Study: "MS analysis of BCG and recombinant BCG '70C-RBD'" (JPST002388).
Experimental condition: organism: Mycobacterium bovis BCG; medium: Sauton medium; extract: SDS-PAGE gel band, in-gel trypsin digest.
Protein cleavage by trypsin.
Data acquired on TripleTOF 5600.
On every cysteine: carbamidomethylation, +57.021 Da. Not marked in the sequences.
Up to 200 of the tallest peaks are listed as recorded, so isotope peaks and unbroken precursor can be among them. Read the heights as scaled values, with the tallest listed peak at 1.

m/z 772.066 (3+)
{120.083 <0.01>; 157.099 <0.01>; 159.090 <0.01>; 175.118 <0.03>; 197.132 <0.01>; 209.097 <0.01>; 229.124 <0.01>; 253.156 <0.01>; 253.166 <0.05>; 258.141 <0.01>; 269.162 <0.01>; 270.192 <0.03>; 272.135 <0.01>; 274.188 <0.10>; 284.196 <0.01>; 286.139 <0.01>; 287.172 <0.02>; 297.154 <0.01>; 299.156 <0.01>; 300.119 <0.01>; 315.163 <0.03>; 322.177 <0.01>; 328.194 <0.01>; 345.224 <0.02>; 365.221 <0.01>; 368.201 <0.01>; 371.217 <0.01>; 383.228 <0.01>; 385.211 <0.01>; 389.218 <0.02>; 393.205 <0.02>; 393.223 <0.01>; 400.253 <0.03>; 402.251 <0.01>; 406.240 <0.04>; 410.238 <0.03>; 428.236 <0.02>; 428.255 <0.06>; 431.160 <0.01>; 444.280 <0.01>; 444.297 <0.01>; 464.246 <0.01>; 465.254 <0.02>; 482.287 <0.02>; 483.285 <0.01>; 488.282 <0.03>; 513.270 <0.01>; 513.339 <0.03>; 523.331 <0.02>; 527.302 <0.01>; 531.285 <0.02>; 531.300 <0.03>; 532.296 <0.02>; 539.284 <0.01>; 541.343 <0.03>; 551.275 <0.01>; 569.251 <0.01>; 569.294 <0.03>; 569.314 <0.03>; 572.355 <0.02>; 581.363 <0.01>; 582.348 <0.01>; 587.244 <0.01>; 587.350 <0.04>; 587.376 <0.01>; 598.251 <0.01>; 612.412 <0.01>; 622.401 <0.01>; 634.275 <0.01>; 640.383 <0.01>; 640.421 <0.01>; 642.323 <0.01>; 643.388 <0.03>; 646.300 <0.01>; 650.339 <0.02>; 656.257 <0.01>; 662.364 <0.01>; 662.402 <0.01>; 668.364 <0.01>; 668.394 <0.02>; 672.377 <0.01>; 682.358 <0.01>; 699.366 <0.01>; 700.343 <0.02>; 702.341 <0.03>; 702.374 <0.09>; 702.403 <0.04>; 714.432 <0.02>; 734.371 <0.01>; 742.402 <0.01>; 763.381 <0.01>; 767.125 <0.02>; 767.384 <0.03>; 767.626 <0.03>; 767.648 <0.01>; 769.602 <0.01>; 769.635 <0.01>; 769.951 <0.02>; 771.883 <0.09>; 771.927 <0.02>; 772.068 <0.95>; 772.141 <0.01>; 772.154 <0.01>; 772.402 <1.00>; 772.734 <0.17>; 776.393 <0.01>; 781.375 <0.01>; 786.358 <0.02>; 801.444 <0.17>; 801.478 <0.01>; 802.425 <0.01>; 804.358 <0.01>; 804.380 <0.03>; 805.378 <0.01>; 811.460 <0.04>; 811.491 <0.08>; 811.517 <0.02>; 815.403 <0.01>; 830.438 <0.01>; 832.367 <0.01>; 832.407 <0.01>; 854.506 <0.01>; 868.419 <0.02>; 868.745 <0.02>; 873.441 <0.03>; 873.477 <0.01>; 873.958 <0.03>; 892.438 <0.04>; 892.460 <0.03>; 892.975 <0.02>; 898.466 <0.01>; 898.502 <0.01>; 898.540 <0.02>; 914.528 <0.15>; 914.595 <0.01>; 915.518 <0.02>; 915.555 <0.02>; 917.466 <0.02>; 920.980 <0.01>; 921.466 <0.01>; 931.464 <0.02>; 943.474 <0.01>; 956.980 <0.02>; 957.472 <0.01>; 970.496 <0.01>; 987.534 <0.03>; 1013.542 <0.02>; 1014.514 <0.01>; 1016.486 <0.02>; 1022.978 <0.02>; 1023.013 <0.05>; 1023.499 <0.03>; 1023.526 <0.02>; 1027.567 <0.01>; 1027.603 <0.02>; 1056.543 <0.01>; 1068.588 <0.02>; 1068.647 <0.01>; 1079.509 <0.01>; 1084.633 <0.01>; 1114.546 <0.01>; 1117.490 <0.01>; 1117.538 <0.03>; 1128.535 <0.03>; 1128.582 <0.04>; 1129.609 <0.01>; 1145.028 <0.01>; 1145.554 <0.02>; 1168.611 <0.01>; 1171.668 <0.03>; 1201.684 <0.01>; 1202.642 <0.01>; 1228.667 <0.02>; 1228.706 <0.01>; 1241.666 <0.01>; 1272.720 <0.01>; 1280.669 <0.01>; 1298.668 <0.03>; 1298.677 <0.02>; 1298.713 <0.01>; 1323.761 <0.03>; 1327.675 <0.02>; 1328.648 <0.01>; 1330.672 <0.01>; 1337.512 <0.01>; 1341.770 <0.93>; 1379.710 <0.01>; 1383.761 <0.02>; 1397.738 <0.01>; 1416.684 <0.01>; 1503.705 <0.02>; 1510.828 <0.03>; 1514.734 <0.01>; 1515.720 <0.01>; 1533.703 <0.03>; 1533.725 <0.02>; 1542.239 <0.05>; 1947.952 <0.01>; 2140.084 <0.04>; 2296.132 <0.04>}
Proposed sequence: IRPSDVYRPIGEVWDEINR
Probability correct: 90%
Mods: none
Matched intensity: 41%
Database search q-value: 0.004
Peaks accounted for:
precursor^3+i 772.402
precursor^3 772.068
precursor^3+2i 772.734
y17^2 1023.013
b2-NH3 253.166
b18 2140.084
b5 569.314
y17^2+i 1023.499
b2 270.192
y1 175.118
b8 987.534
y14^2 873.441
y9 1117.538
b15^2 892.460
y4 531.285
y17^2+i 1023.526
y7 931.464
b16^2 956.980
b12 1383.761
b15^2+i 892.975
b17^2 1013.542
y11 1327.675
b6-H2O 650.339
b6 668.394
y18^3 734.371
y16 1947.952
y17-NH3^2 1014.514
y3 402.251
y13-NH3^2 815.403
b16^2+i 957.472
b9 1084.633
y2-NH3 272.135
y5 646.300
y12^2 742.402
b5-H2O 551.275
Imm-W 159.090
a6 640.383
y6 832.407
b8-NH3 970.496
y3-NH3 385.211
y4-H2O 513.270
Likely interfering peptide: SSGNSSLGIIVGIDDSPAAQVAVR (3+), giving y2 274.188, y3 345.224, y4 444.297, y5 572.355, y6 643.388, y7 714.432, y8 811.491, y9 898.502, y12 1241.666, y13 1298.668, y14 1397.738, y15 1510.828